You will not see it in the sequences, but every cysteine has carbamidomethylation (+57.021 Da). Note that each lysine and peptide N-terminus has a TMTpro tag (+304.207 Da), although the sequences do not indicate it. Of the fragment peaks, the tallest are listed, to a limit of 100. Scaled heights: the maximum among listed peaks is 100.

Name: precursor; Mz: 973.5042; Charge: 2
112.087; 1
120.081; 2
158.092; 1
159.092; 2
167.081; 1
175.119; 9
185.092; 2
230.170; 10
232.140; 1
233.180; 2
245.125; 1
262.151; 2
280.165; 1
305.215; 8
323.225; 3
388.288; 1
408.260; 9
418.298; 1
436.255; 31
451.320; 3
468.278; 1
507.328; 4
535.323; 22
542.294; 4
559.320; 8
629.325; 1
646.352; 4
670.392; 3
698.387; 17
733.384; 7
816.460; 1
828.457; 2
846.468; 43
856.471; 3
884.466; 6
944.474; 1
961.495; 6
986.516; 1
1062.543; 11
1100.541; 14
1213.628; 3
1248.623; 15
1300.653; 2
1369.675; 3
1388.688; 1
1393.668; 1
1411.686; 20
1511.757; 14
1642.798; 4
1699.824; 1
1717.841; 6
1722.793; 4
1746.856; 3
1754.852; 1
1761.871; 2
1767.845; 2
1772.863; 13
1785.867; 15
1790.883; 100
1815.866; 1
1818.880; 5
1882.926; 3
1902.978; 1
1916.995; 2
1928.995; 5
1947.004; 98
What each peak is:
mz,ion
175.119,y(1)
262.151,y(2)
559.320,y(5)
646.352,y(6)
733.384,y(7)
846.468,y(8)
961.495,y(9)
1062.543,y(10)
1248.623,y(11)
1411.686,y(12)
436.255,b(1)
535.323,b(2)
698.387,b(3)
884.466,b(4)
1100.541,b(6)
1213.628,b(7)
1300.653,b(8)
158.092,y(1)-NH3
245.125,y(2)-NH3
542.294,y(5)-NH3
629.325,y(6)-NH3
828.457,y(8)-H2O
944.474,y(9)-NH3
1393.668,y(12)-H2O
1369.675,b(9)-H2O
408.260,a(1)
507.328,a(2)
670.392,a(3)
856.471,a(4)
167.081,internal-SP-H2O
185.092,internal-SP
112.087,imm R-NH3
159.092,imm W
305.215,intact tag
Best candidate: MVYWTDISSPSISR (confident)
Modifications: only the fixed ones
Molecular formula: C81[13C]7H137N19[15N]2O26S
Monoisotopic mass: 1944.9940 Da
Error: -0.1 ppm
Bond coverage: 11 of 13
From protein: Nidogen-1 (NID1, A0A9F2R418)
Observed mass: 1944.994 Da

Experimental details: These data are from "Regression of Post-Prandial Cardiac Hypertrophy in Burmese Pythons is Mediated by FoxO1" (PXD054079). Sample organism: Python bivittatus. The sample: material: heart ventricle tissue; mixed: pooled feeding timepoints (TMT multiplex). Digestion of the proteins employed trypsin. Recorded on Q Exactive HF-X. These are deconvoluted peaks, so an ion of higher charge, the precursor included, can appear at its 1+ m/z.